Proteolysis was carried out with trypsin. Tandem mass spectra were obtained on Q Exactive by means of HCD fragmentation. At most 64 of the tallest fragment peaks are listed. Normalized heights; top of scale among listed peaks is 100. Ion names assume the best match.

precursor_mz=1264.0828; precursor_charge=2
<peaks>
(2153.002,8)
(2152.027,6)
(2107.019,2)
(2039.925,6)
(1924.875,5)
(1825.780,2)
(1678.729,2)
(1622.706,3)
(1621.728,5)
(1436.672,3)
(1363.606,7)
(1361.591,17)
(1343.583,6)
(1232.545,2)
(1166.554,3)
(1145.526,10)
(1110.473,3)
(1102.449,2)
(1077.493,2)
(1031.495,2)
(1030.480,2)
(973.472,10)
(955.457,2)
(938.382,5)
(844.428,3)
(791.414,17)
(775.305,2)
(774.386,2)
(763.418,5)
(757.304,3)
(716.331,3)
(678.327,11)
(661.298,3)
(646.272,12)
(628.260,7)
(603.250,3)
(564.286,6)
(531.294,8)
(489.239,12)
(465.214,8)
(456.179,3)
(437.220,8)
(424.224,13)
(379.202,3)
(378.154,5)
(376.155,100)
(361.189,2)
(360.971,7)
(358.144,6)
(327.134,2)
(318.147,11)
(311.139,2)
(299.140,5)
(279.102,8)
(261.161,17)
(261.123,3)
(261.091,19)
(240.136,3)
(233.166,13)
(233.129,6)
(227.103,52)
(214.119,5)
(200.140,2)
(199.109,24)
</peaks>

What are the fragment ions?
internal EP-CO = 199.109; internal VN = 214.119; internal EP = 227.103; internal PY-CO = 233.129; a2 = 233.166; y2-H2O = 261.091; internal PY = 261.123; b2 = 261.161; y2 = 279.102; internal YY-CO = 299.140; internal FY = 311.139; internal PYG = 318.147; internal YY = 327.134; y3-H2O = 358.144; internal FVN = 361.189; y3 = 376.155; b3 = 424.224; internal YYE = 456.179; internal PYGF = 465.214; y4 = 489.239; internal PYGFV = 564.286; internal FYYE = 603.250; internal PYGFVN = 678.327; b5 = 716.331; b6 = 844.428; b7-H2O = 955.457; b7 = 973.472; b8 = 1030.480; b9 = 1145.526; y10 = 1166.554; b10 = 1232.545; b11-H2O = 1343.583; b11 = 1361.591; b13 = 1621.728; b14 = 1678.729; b15 = 1825.780; b16 = 1924.875; b18 = 2152.027

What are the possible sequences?
LFYYEKEGDSEPYGFVNLPEM
Assignment confidence: 0.99
Other possibilities: n/a

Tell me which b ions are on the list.
b2, b3, b5, b6, b7, b8, b9, b10, b11, b13, b14, b15, b16 and b18.

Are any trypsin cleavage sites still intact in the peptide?
Yes, 1: after K6.